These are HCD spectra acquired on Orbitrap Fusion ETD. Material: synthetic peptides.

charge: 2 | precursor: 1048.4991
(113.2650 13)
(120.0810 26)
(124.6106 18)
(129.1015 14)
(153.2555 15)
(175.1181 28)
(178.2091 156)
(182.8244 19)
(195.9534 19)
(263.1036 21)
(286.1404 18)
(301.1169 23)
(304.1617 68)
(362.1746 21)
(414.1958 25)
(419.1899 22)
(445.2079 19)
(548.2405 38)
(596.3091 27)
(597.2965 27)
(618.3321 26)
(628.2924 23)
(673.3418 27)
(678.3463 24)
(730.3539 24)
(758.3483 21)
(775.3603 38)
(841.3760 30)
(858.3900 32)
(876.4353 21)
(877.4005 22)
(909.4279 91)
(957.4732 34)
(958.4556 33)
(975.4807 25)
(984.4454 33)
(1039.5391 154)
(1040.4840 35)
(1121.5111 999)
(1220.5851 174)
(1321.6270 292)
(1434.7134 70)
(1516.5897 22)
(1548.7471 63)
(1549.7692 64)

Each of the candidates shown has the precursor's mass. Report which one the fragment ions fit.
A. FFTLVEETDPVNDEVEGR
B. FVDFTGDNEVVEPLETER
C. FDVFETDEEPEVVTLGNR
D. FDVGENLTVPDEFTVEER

Candidate D, FDVGENLTVPDEFTVEER. The number of matched b and y ions is 1 for A, 3 for B, 3 for C and 14 for D.

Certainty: 99%
Peak labels:
* 175.1181 = y1+
* 304.1617 = y2+
* 909.4279 = y7+
* 1121.5111 = y9+
* 1220.5851 = y10+
* 1321.6270 = y11+
* 1434.7134 = y12+
* 1548.7471 = y13+
* 263.1036 = b2+
* 362.1746 = b3+
* 419.1899 = b4+
* 548.2405 = b5+
* 775.3603 = b7+
* 975.4807 = b9+
* 758.3483 = b7-NH3+
* 858.3900 = b8-H2O+
* 957.4732 = b9-H2O+
* 958.4556 = b9-NH3+
* 286.1404 = internal-VGE
* 301.1169 = internal-GEN
* 414.1958 = internal-GENL
* 120.0810 = immonium F
* 1549.7692 = y13+ M+1